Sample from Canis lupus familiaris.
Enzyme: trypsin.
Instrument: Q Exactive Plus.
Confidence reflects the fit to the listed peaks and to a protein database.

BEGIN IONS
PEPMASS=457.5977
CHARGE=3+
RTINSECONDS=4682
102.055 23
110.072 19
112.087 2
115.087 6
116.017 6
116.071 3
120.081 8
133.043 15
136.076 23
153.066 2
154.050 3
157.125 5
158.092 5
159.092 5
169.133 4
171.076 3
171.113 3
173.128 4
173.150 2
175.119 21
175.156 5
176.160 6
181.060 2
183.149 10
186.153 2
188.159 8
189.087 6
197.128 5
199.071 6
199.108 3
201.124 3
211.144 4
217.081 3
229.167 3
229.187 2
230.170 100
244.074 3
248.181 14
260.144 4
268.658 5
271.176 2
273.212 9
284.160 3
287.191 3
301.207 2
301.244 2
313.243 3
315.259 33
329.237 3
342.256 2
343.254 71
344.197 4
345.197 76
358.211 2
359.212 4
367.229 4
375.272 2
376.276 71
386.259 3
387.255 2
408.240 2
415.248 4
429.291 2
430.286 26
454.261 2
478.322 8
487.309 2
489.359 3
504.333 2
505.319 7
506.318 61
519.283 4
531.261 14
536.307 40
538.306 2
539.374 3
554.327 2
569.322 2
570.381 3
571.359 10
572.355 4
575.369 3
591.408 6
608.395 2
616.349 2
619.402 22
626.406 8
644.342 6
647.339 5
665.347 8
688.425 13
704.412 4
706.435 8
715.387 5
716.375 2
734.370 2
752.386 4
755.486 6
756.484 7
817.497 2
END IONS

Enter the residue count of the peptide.
A total of 7 residues.

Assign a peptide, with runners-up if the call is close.
(tmt)-IYLSEC(cam)K(tmt)
Confidence in the match: 99%

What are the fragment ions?
102.055 imm. E; 133.043 imm. C(cam); 136.076 imm. Y; 230.170 intact tag; 260.144 y2-17^2; 268.658 y2^2; 315.259 a1; 343.254 b1; 376.276 y1; 478.322 a2; 506.318 b2; 519.283 y2-17; 536.307 y2; 591.408 a3; 619.402 b3; 647.339 y3-18; 665.347 y3; 688.425 b4-18; 706.435 b4; 734.370 y4-18; 752.386 y4

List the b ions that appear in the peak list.
b1, b2, b3 and b4.